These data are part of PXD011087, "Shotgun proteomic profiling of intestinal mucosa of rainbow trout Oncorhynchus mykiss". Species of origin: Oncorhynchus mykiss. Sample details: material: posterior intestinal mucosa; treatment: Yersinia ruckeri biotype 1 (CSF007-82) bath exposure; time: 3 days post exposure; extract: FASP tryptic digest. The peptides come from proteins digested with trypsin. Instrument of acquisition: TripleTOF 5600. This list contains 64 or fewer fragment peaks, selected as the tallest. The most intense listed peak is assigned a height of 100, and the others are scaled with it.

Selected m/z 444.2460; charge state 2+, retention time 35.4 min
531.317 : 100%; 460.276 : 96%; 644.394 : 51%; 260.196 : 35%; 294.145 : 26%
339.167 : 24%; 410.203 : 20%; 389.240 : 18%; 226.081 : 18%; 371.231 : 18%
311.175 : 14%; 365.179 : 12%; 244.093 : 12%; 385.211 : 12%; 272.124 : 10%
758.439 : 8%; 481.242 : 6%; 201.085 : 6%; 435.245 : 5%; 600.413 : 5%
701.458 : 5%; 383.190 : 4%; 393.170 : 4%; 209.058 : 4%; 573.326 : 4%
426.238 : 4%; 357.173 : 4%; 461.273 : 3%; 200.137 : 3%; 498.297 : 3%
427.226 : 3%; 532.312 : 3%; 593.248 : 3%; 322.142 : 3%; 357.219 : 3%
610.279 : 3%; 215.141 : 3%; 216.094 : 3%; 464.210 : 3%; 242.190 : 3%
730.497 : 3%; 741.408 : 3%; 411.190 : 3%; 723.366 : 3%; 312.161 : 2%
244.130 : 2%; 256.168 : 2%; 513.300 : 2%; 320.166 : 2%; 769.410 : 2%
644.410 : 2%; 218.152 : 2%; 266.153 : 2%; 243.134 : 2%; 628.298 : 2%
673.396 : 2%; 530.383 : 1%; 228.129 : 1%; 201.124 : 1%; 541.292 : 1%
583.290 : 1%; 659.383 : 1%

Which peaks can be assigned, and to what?
260.196	y2 +IK
389.240	y3 +E
460.276	y4 +A
531.317	y5 +A
644.394	y6 +L
758.439	y7 +N
244.093	b2 +EN
357.173	b3 +L
628.298	b6 +AAE
371.231	y3-H2O
513.300	y5-H2O
741.408	y7-NH3
226.081	b2-H2O
339.167	b3-H2O
410.203	b4-H2O
411.190	b4-NH3
481.242	b5-H2O
610.279	b6-H2O
723.366	b7-H2O
216.094	a2
435.245	parent-H2O++
201.085	int. AE
243.134	int. EI
272.124	int. AAE

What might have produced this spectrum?
ENLAAEIK (confidence 0.99)